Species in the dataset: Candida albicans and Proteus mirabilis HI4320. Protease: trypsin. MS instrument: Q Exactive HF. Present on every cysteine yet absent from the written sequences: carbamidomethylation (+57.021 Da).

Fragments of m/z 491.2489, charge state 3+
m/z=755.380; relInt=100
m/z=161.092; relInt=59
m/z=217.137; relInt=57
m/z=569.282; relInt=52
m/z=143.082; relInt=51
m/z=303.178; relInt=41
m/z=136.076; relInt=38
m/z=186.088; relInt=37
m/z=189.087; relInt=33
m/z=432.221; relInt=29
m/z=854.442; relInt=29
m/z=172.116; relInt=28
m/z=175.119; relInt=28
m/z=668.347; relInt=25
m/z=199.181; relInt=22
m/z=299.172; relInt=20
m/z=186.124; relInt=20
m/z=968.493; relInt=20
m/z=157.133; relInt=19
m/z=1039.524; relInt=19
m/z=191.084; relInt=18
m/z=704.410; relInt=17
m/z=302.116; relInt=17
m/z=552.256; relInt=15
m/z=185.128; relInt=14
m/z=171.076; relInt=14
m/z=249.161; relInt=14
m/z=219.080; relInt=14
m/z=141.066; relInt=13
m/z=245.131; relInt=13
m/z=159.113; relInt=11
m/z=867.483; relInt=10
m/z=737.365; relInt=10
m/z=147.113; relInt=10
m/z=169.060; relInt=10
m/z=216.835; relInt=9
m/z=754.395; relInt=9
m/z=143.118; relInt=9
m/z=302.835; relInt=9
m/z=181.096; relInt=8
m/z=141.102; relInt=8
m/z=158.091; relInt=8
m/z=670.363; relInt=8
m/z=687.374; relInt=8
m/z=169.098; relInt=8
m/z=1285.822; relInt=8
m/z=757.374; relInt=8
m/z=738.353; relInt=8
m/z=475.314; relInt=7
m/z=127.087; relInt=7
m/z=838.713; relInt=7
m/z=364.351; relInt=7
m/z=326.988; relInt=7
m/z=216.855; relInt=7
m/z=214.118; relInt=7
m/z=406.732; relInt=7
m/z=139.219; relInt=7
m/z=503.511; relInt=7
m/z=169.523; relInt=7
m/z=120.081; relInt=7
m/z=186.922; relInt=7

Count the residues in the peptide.
A total of 13 residues.

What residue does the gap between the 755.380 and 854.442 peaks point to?
Delta = 99.062; match: valine (V) (residue mass 99.068).

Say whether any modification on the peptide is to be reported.
None to report.

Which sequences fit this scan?
  TSMLANVSVHEQR (0.99)

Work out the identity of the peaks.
{"157.133": "internal LA-CO", "158.091": "y1-NH3", "161.092": "a2", "171.076": "b2-H2O", "175.119": "y1", "185.128": "internal LA", "186.088": "internal AN", "186.124": "internal NV-CO", "189.087": "b2", "191.084": "internal SM-CO", "214.118": "internal NV", "217.137": "internal ML-CO", "219.080": "internal SM", "245.131": "internal ML", "299.172": "internal LAN", "302.116": "b3-H2O", "303.178": "y2", "432.221": "y3", "552.256": "y4-NH3", "569.282": "y4", "668.347": "y5", "737.365": "y6-H2O", "738.353": "y6-NH3", "755.380": "y6", "854.442": "y7", "968.493": "y8", "1039.524": "y9"}

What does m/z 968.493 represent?
You are looking at y8 at m/z 968.493, which corresponds to the last 8 residues (NVSVHEQR), charge 1+.